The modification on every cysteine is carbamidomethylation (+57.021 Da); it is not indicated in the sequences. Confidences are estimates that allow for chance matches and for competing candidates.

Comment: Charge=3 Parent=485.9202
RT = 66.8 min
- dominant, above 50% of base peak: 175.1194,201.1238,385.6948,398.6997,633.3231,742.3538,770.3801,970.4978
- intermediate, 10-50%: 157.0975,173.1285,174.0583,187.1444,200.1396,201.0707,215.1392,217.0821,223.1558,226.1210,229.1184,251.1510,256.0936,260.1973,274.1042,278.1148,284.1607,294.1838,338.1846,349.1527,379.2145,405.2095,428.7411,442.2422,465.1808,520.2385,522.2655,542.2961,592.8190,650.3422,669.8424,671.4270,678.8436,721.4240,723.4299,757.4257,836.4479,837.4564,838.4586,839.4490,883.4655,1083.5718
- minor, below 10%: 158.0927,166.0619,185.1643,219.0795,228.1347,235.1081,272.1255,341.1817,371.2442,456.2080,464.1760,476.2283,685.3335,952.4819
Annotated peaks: 175.12 y_1 | 405.21 y_3 | 520.24 y_4 | 633.32 y_5 | 770.38 y_6 | 385.69 y_6++ | 883.47 y_7 | 970.50 y_8 | 542.30 y_9++ | 592.82 y_10++ | 678.84 y_12++ | 157.10 b_2 | 272.13 b_3 | 158.09 y_1-NH3 | 952.48 y_8-H2O | 669.84 y_12-H2O++ | 173.13 int(LS-CO) | 187.14 int(TL-CO) | 201.12 int(LS) | 215.14 int(TL) | 217.08 int(DT) | 223.16 int(LH-CO) | 229.12 int(ID) | 251.15 int(LH) | 256.09 int(GDT-H2O) | 274.10 int(GDT) | 338.18 int(SLH)
Top hit: VGDTLSLHIDTER (confident, 99%)
Precursor error: +1.5 ppm
Bonds covered: 11 of 12
Protein: Alanine--tRNA ligase, cytoplasmic (P21894)
Stretches of unproven order: T11-E12

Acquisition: The sample was obtained from Bombyx mori. Experimental condition: material: whole animal; time: pupa, day 3 post-pupation; stage: pupa. Proteolysis: trypsin. The spectra come from Orbitrap Exploris 480, and fragmentation was by HCD.